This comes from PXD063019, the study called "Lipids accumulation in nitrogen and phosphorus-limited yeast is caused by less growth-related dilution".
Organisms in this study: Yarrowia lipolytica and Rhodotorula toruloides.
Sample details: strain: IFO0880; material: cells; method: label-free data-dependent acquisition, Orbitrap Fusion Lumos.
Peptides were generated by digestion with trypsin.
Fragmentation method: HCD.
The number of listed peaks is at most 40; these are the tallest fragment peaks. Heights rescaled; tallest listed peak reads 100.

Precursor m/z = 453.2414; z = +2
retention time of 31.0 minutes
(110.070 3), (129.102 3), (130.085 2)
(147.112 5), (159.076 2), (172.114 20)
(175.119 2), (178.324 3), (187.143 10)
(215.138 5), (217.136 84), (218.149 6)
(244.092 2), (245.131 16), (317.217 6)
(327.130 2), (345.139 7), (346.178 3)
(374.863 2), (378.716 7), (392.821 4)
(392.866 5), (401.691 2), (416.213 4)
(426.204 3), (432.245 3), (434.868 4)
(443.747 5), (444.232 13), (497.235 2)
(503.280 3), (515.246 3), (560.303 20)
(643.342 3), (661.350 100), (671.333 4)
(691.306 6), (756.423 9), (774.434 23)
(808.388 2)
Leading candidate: MLTGADVAK
Posterior probability: 0.99
Elemental formula: C38H68N10O13S | Precursor mass error: -0.6 ppm | Bond coverage: 8 of 8 | Neutral mass: 904.468 Da | Order not shown by the fragments: none
Fragment annotation: y1+ at 147.11; y2+ at 218.15; y3+ at 317.22; y4+ at 432.25; y5+ at 503.28; y6+ at 560.30; y7+ at 661.35; y8+ at 774.43; b2+ at 245.13; b3+ at 346.18; y1-H2O+ at 129.10; y1-NH3+ at 130.09; y7-H2O+ at 643.34; y8-H2O+ at 756.42; y8-H2O++ at 378.72; a2+ at 217.14; parent-H2O++ at 444.23; internal TG at 159.08; internal LT-CO at 187.14; internal LT at 215.14; internal GAD at 244.09; internal TGAD at 345.14